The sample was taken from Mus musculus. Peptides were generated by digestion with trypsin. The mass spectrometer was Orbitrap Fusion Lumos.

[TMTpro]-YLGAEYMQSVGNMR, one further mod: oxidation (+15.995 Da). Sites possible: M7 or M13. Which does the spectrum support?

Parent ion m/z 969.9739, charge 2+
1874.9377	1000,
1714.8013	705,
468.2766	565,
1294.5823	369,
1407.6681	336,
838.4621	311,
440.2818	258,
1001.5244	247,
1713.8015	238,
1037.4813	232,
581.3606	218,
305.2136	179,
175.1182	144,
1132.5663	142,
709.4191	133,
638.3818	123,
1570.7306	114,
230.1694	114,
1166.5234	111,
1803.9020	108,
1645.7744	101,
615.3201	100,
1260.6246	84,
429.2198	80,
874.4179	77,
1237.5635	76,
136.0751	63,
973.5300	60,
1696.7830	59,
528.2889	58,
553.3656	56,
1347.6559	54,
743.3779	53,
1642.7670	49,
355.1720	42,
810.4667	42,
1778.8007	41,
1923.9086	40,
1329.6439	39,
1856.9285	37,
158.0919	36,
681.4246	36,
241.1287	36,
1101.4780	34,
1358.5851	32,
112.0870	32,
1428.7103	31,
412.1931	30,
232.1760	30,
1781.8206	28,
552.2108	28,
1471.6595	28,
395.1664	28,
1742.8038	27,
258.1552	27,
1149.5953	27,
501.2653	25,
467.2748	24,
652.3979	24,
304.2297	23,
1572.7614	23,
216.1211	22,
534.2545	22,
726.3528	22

So it is M13: [TMTpro]-YLGAEYMQSVGNM[Oxidation]R. Ion(s) b7+ at 1132.5663, b8+ at 1260.6246 and b9+ at 1347.6559: match for M13, no match for M7.

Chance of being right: 99%
Peak identities:
- 112.0870: Imm-R-NH3
- 136.0751: Imm-Y
- 158.0919: y1-NH3+
- 175.1182: y1+
- 258.1552: y2-CH4SO+
- 305.2136: intact tag
- 429.2198: y4-CH4SO+
- 440.2818: a1+
- 468.2766: b1+
- 528.2889: y5-CH4SO+
- 552.2108: internal-EYMQ
- 553.3656: a2+
- 581.3606: b2+
- 615.3201: y6-CH4SO+
- 638.3818: b3+
- 681.4246: a4+
- 709.4191: b4+
- 743.3779: y7-CH4SO+
- 810.4667: a5+
- 838.4621: b5+
- 874.4179: y8-CH4SO+
- 973.5300: a6+
- 1001.5244: b6+
- 1037.4813: y9-CH4SO+
- 1101.4780: y9+
- 1132.5663: b7+
- 1166.5234: y10-CH4SO+
- 1237.5635: y11-CH4SO+
- 1260.6246: b8+
- 1294.5823: y12-CH4SO+
- 1329.6439: b9-H2O+
- 1347.6559: b9+
- 1358.5851: y12+
- 1407.6681: y13-CH4SO+
- 1428.7103: b10-H2O+
- 1471.6595: y13+